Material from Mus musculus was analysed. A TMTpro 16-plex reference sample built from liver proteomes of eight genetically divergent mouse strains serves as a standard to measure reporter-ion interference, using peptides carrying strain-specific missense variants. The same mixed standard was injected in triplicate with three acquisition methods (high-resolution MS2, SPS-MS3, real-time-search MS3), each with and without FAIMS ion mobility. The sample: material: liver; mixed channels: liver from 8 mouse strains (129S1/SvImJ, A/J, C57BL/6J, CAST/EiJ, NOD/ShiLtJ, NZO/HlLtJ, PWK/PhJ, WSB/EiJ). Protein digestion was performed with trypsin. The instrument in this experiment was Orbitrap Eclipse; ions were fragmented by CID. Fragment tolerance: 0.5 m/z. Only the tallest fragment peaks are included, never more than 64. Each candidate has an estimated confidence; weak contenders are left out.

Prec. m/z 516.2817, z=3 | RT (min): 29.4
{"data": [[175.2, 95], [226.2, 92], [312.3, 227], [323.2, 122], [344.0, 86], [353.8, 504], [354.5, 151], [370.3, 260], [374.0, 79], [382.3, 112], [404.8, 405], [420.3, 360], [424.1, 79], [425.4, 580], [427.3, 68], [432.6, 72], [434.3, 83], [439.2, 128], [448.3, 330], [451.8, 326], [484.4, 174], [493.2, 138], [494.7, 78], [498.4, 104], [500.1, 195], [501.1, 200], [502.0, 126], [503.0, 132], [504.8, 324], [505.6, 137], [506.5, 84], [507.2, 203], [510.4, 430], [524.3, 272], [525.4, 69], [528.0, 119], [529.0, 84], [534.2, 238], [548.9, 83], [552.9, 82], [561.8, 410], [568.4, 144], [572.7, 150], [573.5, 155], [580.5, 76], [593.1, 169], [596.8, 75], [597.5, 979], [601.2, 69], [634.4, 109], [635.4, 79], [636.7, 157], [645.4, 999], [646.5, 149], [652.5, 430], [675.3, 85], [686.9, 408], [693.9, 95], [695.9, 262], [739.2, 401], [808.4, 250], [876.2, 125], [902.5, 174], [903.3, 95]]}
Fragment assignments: 175.2 is y1; 312.3 is y2; 425.4 is y3; 524.3 is y4; 652.5 is y5; 739.2 is y6; 370.3 is y6(2+); 902.5 is y7; 451.8 is y7(2+); 420.3 is b1; 645.4 is b3; 808.4 is b4; 448.3 is b5(2+); 561.8 is b7(2+); 686.9 is b9(2+); 552.9 is b7-H2O(2+); 510.4 is parent-H2O(3+); 525.4 is y4 13C; 646.5 is b3 13C; 903.3 is y7 13C
Peptide call: (+304.21)-S(+27.99)PQYSQVIHR - strong
PTMs: a TMTpro tag on the N-terminus and formylation on S1; Monoisotopic mass: 1545.8224 Da; Matched intensity: 47%; Bond coverage: 8 of 9